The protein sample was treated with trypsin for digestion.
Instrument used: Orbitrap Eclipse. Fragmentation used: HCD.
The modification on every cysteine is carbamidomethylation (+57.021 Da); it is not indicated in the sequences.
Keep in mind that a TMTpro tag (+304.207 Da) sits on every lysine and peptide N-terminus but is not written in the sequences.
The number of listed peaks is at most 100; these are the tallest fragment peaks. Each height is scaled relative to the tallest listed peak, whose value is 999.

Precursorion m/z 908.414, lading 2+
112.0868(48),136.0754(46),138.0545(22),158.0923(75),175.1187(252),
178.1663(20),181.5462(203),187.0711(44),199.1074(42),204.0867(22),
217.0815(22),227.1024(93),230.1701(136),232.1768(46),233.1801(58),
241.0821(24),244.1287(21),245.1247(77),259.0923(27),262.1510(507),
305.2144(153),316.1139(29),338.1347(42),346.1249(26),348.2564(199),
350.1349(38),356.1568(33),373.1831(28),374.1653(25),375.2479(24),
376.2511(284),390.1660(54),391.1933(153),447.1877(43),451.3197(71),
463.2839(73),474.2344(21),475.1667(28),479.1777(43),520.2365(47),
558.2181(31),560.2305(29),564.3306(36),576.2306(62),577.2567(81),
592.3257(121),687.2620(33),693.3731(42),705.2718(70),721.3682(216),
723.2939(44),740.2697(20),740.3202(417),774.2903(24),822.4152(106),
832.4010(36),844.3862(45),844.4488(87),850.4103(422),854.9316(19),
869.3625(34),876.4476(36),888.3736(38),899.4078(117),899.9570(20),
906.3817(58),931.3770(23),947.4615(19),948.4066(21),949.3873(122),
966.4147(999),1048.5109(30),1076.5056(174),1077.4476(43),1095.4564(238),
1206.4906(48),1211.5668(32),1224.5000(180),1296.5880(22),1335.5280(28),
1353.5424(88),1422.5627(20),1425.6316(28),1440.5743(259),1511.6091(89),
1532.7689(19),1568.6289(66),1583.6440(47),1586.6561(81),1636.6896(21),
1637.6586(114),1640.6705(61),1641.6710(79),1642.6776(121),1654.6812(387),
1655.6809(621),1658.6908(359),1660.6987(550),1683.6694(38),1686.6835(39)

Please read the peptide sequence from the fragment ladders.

Precursor m/z 908.414 at 2+ works out to 1814.813 Da neutral mass.

The y series is read from the C-terminus and starts from water plus a proton (19.018):
y1 175.1187: +156.1009 = R
y2 262.1510: +87.0323 = S
y3 391.1933: +129.0423 = E
y4 520.2365: +129.0432 = E
y5 577.2567: +57.0202 = G
y6 740.3202: +163.0635 = Y
y7 869.3625: +129.0423 = E
y8 966.4147: +97.0522 = P
y9 1095.4564: +129.0417 = E
y10 1224.5000: +129.0436 = E
y11 1353.5424: +129.0424 = E
y12 1440.5743: +87.0319 = S
From: last y ion; to: whole peptide (MH+); difference: 375.25 = A with the terminal +304.21

b ladder (N-terminus first), start = proton (1.007):
b1 376.2511: +375.2438 = A with the terminal +304.21
b2 463.2839: +87.0328 = S
b3 592.3257: +129.0418 = E
b4 721.3682: +129.0425 = E
b5 850.4103: +129.0421 = E
b6 947.4615: +97.0512 = P
b7 1076.5056: +129.0441 = E
b9 1296.5880: +220.0824 = a gap (could be G + Y, in either order)
b10 1425.6316: +129.0436 = E
Whole peptide (MH+, less water) minus the last b ion: 372.18 = maybe W + W

The peptide that matches is ASEEEPEYGEESR, with a calculated mass of 1814.813 Da.

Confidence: 0.99
Peak labels: 112.0868 (Imm-R-17); 136.0754 (Imm-Y); 158.0923 (y1-17); 175.1187 (y1); 187.0711 (internal GE); 199.1074 (internal EP-28); 217.0815 (internal SE); 227.1024 (internal EP); 241.0821 (internal EE-18); 245.1247 (y2-17); 259.0923 (internal EE); 262.1510 (y2); 305.2144 (whole tag); 316.1139 (internal GEE); 346.1249 (internal SEE); 348.2564 (a1); 350.1349 (internal EYG); 373.1831 (y3-18); 374.1653 (y3-17); 376.2511 (b1); 390.1660 (internal PEY); 391.1933 (y3); 447.1877 (internal PEYG); 463.2839 (b2); 475.1667 (internal SEEE); 479.1777 (internal EYGE); 520.2365 (y4); 560.2305 (y5-17); 564.3306 (a3); 576.2306 (internal PEYGE); 577.2567 (y5); 592.3257 (b3); 693.3731 (a4); 705.2718 (internal PEYGEE); 721.3682 (b4); 723.2939 (y6-17); 740.3202 (y6); 822.4152 (a5); 832.4010 (b5-18); 850.4103 (b5); 869.3625 (y7); 899.4078 (parent-18^2); 947.4615 (b6); 948.4066 (y8-18); 949.3873 (y8-17); 966.4147 (y8); 1048.5109 (a7); 1076.5056 (b7); 1077.4476 (y9-18); 1095.4564 (y9); 1206.4906 (y10-18); 1224.5000 (y10); 1296.5880 (b9); 1335.5280 (y11-18); 1353.5424 (y11); 1422.5627 (y12-18); 1425.6316 (b10); 1440.5743 (y12)